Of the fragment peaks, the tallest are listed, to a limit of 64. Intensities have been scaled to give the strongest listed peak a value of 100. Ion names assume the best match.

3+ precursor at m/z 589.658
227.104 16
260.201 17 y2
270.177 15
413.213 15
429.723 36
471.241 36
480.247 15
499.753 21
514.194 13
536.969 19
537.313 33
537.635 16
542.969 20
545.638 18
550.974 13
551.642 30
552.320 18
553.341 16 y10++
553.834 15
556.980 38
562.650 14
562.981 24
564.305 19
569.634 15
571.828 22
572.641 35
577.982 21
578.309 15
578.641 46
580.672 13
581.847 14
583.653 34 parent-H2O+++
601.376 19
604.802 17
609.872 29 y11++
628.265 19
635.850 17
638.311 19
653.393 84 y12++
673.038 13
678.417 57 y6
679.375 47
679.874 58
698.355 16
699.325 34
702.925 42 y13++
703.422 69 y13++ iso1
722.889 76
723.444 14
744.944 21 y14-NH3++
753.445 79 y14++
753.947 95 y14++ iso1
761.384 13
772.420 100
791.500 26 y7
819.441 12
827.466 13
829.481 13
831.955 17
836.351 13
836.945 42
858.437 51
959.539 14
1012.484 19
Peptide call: NM(+15.99)TVSLADKIIFSAIK
Confidence: confident, 99%
Alternatives: none in contention
Mods: oxidation on M2; Chemical formula: C79H135N19O24S; Calculated mass: 1765.9648 Da; Cleavages seen: 8 of 15; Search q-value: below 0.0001

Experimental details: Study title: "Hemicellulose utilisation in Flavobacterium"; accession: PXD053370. Derived from Flavobacterium sp. F52. Recorded for this sample: strain: DSM2064 (UW101); material: whole cells; medium: minimal A medium with glucose. Enzyme used for proteolysis: trypsin. Analysis was carried out on Orbitrap Fusion.